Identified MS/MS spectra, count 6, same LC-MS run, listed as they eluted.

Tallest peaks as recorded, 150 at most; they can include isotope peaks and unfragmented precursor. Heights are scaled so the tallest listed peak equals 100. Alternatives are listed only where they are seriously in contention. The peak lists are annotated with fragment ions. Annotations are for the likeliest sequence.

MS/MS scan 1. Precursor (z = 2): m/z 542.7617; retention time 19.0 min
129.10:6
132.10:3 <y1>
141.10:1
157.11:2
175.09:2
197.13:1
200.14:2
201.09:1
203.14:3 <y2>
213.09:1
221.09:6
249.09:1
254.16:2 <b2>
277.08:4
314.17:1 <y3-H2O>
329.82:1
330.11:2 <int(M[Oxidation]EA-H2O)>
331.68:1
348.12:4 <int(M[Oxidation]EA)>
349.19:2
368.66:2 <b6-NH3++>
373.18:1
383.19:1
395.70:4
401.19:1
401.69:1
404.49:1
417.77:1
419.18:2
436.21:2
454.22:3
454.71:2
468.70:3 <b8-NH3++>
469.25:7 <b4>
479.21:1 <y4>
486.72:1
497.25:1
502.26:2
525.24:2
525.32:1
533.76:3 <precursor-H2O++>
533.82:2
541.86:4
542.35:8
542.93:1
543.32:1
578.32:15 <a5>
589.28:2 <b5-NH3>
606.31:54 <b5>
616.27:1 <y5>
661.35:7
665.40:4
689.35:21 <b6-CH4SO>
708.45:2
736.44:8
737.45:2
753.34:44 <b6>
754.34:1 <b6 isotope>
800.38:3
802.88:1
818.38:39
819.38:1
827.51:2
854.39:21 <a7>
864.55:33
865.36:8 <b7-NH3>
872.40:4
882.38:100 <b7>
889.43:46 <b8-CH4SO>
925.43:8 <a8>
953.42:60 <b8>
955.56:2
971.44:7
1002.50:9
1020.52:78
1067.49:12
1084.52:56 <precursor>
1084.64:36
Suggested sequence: RPTNHM[Oxidation]EAL
Probability correct: 99%
Molecular formula: C44H73N15O15S; Explained intensity: 60%; Bond coverage: 6 of 8; Source protein: Integrator complex subunit 6 (INTS6, Q9UL03)

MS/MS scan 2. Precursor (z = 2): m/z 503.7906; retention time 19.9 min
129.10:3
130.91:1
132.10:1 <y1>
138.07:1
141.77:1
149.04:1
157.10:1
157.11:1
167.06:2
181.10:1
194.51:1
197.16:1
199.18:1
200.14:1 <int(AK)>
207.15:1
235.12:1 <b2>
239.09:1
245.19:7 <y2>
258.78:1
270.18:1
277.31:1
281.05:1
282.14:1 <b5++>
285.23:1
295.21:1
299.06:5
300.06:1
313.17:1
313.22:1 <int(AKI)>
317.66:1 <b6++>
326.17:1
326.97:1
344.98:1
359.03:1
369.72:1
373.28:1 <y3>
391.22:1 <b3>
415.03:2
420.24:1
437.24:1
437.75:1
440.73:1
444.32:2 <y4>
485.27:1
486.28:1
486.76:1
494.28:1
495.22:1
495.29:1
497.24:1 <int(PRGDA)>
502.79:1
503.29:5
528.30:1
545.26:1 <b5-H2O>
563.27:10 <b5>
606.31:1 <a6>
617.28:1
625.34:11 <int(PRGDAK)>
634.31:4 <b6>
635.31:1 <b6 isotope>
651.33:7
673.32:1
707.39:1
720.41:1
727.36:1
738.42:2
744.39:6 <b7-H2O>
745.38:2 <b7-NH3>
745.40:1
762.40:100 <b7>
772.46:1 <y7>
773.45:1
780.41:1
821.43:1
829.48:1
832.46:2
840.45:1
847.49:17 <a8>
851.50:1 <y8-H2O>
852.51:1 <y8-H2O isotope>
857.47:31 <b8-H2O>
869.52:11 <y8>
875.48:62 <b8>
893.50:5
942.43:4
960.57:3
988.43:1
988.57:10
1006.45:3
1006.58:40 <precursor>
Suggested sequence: HPRGDAKIL
Probability correct: 90%
Molecular formula: C44H75N15O12; Explained intensity: 79%; Bond coverage: 7 of 8; Source protein: Mannose-6-phosphate isomerase (MPI, P34949)

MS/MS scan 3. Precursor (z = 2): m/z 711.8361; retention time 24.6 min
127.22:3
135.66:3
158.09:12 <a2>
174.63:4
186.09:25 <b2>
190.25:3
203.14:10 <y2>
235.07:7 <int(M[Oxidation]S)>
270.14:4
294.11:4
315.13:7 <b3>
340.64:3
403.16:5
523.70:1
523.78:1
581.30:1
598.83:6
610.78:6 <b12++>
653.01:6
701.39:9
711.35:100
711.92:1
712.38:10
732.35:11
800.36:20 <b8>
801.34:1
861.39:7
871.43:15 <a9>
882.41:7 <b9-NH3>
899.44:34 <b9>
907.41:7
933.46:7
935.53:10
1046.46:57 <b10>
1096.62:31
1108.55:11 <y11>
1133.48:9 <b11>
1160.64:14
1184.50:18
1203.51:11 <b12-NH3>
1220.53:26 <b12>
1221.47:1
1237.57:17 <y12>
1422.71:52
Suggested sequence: NAESGRGQVM[Oxidation]SSLA
Probability correct: 99%
Molecular formula: C55H95N19O23S; Explained intensity: 46%; Bond coverage: 7 of 13; Source protein: Interleukin-32 (IL32, P24001)

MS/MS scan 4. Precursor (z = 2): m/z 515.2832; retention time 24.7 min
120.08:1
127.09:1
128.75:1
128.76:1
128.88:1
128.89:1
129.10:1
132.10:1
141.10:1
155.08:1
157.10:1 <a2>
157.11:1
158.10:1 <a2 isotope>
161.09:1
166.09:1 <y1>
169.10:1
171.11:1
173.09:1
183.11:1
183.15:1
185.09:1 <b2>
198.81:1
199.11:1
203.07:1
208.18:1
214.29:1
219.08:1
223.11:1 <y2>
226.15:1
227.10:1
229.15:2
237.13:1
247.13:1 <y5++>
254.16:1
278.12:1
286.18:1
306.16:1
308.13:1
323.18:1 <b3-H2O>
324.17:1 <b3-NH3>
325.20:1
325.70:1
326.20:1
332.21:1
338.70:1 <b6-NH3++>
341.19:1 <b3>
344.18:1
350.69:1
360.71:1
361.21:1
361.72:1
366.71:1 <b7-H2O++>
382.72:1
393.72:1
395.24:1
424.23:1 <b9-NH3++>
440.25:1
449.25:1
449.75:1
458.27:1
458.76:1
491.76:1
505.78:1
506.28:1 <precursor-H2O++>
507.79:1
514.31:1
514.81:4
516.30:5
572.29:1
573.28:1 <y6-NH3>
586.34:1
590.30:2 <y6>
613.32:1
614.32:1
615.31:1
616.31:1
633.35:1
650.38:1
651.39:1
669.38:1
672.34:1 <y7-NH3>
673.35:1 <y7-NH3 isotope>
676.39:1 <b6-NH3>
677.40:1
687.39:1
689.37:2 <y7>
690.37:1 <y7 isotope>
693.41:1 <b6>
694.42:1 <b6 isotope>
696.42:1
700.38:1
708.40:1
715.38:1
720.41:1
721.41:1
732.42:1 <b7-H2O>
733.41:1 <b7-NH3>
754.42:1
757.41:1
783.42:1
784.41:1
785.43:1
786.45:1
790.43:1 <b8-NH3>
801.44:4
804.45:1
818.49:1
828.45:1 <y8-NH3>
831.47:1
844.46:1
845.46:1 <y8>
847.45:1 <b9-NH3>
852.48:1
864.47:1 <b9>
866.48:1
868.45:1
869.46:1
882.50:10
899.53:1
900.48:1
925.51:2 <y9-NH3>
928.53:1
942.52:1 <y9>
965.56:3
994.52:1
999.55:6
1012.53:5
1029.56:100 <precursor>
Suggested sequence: SPRVPRGGGF
Probability correct: 90%
Molecular formula: C45H72N16O12; Explained intensity: 67%; Bond coverage: 8 of 9; Source protein: Seizure 6-like protein 2 (SEZ6L2, Q6UXD5)

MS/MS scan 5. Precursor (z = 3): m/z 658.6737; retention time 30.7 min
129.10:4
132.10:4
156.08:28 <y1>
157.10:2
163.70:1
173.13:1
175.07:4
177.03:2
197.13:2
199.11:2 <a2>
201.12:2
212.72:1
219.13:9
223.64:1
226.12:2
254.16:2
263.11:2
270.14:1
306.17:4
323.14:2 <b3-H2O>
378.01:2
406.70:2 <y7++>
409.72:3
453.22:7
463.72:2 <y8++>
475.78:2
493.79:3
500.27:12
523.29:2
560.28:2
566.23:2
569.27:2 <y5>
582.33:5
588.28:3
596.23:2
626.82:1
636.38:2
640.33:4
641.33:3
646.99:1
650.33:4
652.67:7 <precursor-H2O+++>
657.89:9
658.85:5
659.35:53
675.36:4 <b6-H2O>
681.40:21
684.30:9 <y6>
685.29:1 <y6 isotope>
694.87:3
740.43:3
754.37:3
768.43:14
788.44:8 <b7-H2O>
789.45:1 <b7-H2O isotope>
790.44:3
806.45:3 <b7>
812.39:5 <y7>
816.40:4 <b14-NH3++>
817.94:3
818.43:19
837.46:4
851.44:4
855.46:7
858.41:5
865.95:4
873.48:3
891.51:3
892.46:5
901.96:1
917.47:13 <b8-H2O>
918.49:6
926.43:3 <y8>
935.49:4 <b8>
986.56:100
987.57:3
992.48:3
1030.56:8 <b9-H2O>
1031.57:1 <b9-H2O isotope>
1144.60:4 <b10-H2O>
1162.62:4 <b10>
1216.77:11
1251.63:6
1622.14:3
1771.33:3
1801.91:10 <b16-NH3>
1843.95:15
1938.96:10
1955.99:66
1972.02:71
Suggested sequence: EPNPRVIELNKDENVAH
Probability correct: 90%
Molecular formula: C84H136N26O29; Explained intensity: 18%; Bond coverage: 7 of 16; Source protein: Integrin alpha-4 (ITGA4, P13612)

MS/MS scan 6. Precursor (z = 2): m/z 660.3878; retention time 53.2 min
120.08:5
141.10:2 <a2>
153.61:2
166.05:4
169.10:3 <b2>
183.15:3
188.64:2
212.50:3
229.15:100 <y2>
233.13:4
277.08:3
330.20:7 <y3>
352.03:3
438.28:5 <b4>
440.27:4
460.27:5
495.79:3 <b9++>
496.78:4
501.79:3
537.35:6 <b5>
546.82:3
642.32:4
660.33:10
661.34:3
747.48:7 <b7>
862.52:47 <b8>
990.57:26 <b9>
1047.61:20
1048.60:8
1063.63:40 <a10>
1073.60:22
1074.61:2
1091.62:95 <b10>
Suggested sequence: APLRVPLDQTPL
Probability correct: 99%
Molecular formula: C60H102N16O17; Explained intensity: 74%; Bond coverage: 7 of 11; Source protein: E3 ubiquitin-protein ligase MARCHF6 (MARCHF6, O60337)

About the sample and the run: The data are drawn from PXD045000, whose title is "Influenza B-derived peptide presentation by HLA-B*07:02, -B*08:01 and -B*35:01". The sample was prepared from Homo sapiens. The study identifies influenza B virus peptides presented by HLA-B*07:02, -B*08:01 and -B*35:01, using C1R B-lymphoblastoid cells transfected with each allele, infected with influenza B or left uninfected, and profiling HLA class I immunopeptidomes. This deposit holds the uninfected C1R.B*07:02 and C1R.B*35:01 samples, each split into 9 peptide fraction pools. The sample: strain: C1R.B*07:02; material: B-lymphoblastoid cells; genotype: transfected with HLA-B*07:02; treatment: uninfected; extract: HLA class I peptides immunopurified with W6/32 antibody; fraction: pool 2. No protease was added before measurement. Source instrument: Q Exactive.